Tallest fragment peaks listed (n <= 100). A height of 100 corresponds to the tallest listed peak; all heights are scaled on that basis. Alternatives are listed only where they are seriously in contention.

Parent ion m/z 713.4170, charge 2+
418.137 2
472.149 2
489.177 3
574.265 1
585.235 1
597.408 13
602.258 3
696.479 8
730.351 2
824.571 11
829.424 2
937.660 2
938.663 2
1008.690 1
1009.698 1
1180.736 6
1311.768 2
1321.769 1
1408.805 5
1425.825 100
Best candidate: NMGDAIKVPIIVR (very strong, 99%)
Theoretical neutral mass: 1424.8174 Da; Precursor mass error: +1.5 ppm; Protein: Succinate--CoA ligase [ADP-forming] subunit beta (sucC, A5FHX8); Position in protein: 347-359; Neutral mass: 1424.819 Da; Order not fixed by the main ion series: G3-D4, P9-R13
Fragment ions: [(597.408, "y5"), (696.479, "y6 +V"), (824.571, "y7 +K"), (937.660, "y8 +I"), (1008.690, "y9 +A"), (1180.736, "y11 +GD"), (1311.768, "y12 +M"), (418.137, "b4"), (489.177, "b5 +A"), (602.258, "b6 +I"), (730.351, "b7 +K"), (829.424, "b8 +V"), (472.149, "b5-NH3"), (585.235, "b6-NH3"), (574.265, "a6"), (1425.825, "parent"), (1009.698, "y9 iso1")]

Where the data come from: Sample origin: Flavobacterium johnsoniae. Sample conditions: medium: CYE medium. Peptides were generated by digestion with trypsin. The data come from timsTOF Pro.